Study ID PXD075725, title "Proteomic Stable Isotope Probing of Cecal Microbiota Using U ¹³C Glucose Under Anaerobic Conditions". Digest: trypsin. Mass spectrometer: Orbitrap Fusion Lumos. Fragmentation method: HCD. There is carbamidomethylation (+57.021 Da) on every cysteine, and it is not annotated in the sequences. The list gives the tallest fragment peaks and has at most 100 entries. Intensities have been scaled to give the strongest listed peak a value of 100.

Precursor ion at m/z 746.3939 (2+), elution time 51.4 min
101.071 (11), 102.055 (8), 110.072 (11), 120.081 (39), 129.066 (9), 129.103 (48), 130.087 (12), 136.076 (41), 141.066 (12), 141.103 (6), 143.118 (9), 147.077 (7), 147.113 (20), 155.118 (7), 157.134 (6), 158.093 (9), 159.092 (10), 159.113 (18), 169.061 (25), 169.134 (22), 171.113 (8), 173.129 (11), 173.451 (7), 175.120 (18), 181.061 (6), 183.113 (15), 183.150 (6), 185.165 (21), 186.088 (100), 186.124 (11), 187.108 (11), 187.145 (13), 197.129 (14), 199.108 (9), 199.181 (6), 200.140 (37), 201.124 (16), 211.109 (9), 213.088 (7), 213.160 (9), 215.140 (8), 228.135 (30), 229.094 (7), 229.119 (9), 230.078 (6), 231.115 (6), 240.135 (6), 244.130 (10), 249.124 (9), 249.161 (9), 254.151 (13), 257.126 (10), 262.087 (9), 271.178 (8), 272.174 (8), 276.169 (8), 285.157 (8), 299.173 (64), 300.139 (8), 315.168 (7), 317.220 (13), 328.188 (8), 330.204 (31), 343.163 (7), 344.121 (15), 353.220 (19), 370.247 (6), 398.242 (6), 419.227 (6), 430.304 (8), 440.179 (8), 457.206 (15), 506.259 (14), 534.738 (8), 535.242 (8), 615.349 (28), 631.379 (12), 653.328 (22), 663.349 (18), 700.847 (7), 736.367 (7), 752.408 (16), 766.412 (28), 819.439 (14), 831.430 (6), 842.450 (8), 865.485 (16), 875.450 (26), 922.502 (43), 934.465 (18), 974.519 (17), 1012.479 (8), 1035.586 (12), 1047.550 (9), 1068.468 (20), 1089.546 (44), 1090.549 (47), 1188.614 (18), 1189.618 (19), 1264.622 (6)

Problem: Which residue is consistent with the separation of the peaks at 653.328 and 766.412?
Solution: Gap 113.084: leucine or isoleucine (L/I), residue mass 113.084.

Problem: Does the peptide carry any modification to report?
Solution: The answer is no.

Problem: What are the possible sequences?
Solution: {"INNDLGVIFSNGTK": "98%"}

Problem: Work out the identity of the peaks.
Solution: 120.081 = imm F | 129.103 = y1-18 | 130.087 = y1-17 | 147.113 = y1 | 200.140 = a2 | 211.109 = b2-17 | 228.135 = b2 | 343.163 = internal NDL | 344.121 = internal NND | 419.227 = y4 | 440.179 = b4-17 | 457.206 = b4 | 506.259 = y5 | 653.328 = y6 | 766.412 = y7 | 865.485 = y8 | 922.502 = y9 | 1035.586 = y10